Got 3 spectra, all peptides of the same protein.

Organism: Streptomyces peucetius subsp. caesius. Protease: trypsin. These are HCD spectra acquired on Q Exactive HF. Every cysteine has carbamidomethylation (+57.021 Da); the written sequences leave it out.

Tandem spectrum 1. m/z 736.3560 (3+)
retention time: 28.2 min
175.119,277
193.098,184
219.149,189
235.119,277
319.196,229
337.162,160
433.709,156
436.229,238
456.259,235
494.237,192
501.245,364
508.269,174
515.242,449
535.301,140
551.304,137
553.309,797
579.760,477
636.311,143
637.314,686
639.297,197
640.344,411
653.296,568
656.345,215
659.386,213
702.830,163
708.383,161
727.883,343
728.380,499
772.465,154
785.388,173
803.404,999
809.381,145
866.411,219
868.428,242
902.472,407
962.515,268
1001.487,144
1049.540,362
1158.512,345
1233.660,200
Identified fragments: 803.40 = y7+ | 553.31 = y5+ | 653.30 = b10++ | 579.76 = b9++ | 515.24 = b8++ | 640.34 = y6+ | 902.47 = y8+ | 1049.54 = y9+ | 1158.51 = b9+ | 235.12 = internal PH | 456.26 = y4+ | 319.20 = y3+ | 866.41 = b7+ | 785.39 = y7-H2O+ | 702.83 = b11++ | 433.71 = b7++ | 535.30 = y5-H2O+ | 551.30 = b4+
Likeliest peptide: KRHEEEGYEFVYSPHATK, 0.99

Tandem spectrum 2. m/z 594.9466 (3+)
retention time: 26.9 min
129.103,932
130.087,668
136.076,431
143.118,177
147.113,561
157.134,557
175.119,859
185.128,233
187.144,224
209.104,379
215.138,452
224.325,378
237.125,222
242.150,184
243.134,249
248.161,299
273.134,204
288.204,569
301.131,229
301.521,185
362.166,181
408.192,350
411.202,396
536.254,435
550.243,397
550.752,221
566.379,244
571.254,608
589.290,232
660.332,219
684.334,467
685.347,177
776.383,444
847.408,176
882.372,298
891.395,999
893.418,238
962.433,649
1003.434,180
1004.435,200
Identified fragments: 891.40 = b8+ | 129.10 = y1-H2O+ | 130.09 = y1-NH3+ | 962.43 = b9+ | 571.25 = y4+ | 147.11 = y1+ | 684.33 = y5+ | 136.08 = immonium Y | 411.20 = y6++ | 209.10 = internal AH | 408.19 = y3+ | 248.16 = y2+
Likeliest peptide: ARGFTQDDAHIYCTK, 0.99

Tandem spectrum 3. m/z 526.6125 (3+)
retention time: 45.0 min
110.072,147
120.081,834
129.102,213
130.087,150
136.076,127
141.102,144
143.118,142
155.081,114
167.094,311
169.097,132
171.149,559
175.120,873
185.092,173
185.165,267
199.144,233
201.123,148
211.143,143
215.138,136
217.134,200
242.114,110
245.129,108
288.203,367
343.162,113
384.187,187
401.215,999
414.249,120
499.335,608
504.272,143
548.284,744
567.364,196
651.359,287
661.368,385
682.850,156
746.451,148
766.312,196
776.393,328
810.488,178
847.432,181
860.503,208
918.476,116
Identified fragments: 401.22 = y3+ | 175.12 = y1+ | 120.08 = immonium F | 548.28 = y4+ | 171.15 = a2+ | 661.37 = y5+ | 776.39 = y6+ | 199.14 = b2+ | 217.13 = internal FP-CO | 384.19 = y3-NH3+ | 847.43 = y7+ | 201.12 = internal VT | 918.48 = y8+ | 245.13 = internal FP
Likeliest peptide: VVTTGTTAADLFPER, 0.99

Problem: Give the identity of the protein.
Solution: Threonine--tRNA ligase (thrS, A0ABY6I2I6).

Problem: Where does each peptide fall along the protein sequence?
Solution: VVTTGTTAADLFPER (18-32), KRHEEEGYEFVYSPHATK (299-316), ARGFTQDDAHIYCTK (394-408).

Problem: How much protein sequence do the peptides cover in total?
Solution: Coverage by residue: 48 of 657 (7%).